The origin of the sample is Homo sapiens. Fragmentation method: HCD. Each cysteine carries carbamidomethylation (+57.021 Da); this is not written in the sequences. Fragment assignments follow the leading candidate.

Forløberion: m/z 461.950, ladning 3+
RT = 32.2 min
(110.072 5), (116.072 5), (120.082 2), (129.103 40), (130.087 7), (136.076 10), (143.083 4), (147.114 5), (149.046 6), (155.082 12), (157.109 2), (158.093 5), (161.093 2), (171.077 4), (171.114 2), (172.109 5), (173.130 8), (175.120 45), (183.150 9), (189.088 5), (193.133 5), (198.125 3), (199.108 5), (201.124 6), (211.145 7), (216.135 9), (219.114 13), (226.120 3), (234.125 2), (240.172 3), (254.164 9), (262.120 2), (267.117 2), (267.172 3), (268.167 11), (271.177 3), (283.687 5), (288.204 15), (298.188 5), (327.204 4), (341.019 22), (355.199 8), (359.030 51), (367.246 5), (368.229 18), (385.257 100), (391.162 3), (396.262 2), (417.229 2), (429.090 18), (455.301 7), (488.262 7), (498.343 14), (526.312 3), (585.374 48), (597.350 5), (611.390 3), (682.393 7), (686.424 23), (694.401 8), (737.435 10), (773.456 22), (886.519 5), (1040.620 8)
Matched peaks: y1 +R (175.120), y2 +L (288.204), y3 +P (385.257), y3²⁺ (193.133), y4 +I (498.343), y5 +S (585.374), y6 +T (686.424), y7 +S (773.456), y10 +PGL (1040.620), b2 +KS (216.135), b6 (611.390), y1-H2O (157.109), y1-NH3 (158.093), y2-NH3 (271.177), y3-H2O (367.246), y3-NH3 (368.229), b2-H2O (198.125), b2-NH3 (199.108), b3-NH3 (327.204), int(PG) (155.082), int(ST-CO) (161.093), int(ST-H2O) (171.077), int(GL) (171.114), int(LS-CO) (173.130), int(IP-CO) (183.150), int(ST) (189.088), int(LS) (201.124), int(IP) (211.145), int(PGL) (268.167), int(PGLS) (355.199), int(KPGL) (396.262)
Likeliest peptide: KSKPGLSTSIPLR, probability 99%
Formula: C61H110N18O18
Theoretical neutral mass: 1382.8245 Da
Share of listed intensity explained: 59%
From protein: Methyl-CpG-binding domain protein 3-like 1 (MBD3L1, Q8WWY6)
Residues: 17-29
Organism: Homo sapiens
Neutral mass: 1382.828 Da
Residues the ladder does not order: K1-S2, P4-L6